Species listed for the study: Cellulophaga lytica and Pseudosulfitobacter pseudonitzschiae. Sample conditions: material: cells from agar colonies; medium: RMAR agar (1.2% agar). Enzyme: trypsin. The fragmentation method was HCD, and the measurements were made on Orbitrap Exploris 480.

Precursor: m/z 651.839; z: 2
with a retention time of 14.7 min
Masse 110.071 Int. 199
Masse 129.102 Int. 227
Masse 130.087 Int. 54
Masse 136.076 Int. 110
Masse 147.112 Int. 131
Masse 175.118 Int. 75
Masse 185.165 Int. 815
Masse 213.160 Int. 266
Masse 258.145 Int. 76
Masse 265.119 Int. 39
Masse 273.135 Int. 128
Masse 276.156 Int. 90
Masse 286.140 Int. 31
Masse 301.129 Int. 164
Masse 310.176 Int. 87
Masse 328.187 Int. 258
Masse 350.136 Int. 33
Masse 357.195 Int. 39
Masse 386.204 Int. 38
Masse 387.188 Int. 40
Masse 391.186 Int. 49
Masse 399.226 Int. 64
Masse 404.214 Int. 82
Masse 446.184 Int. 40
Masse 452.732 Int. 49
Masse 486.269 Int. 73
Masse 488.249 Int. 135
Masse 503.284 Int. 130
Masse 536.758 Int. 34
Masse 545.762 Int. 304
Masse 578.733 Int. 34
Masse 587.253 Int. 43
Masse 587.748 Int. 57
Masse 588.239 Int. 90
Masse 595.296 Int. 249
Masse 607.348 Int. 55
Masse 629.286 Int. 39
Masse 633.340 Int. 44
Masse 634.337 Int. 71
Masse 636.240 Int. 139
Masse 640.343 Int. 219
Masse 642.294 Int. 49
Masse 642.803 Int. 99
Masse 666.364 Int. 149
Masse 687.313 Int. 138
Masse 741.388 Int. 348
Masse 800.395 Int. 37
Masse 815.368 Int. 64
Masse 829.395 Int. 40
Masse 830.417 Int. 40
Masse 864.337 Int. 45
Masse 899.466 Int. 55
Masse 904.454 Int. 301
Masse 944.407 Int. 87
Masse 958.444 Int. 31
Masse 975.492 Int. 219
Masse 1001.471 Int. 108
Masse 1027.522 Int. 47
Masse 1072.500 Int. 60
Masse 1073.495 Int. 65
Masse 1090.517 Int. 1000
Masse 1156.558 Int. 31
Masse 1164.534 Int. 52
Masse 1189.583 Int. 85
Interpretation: LVDAYTHVQEK (near certain, 99%)
Modifications: none
Formula: C58H91N15O19
Bonds covered: 10 of 10
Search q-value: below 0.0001
Protein's organism: Cellulophaga lytica
Observed mass: 1301.663 Da
Fragment assignments: 147.112: y1, 276.156: y2, 404.214: y3, 503.284: y4, 640.343: y5, 741.388: y6, 904.454: y7, 452.732: y7^2, 975.492: y8, 488.249: y8^2, 1090.517: y9, 545.762: y9^2, 1189.583: y10, 595.296: y10^2, 213.160: b2, 328.187: b3, 399.226: b4, 800.395: b7, 899.466: b8, 1027.522: b9, 1156.558: b10, 129.102: y1-18, 130.087: y1-17, 258.145: y2-18, 386.204: y3-18, 387.188: y3-17, 1072.500: y9-18, 1073.495: y9-17, 536.758: y9-18^2, 310.176: b3-18, 185.165: a2, 265.119: int(YT), 286.140: int(VDA), 350.136: int(DAY), 110.071: immonium H, 136.076: immonium Y
Probable second peptide in the scan: HYYGDPMKYK [z=2] - 301.129: b2, 636.240: b5, 666.364: y5, 864.337: b7, 1001.471: y8, 1164.534: y9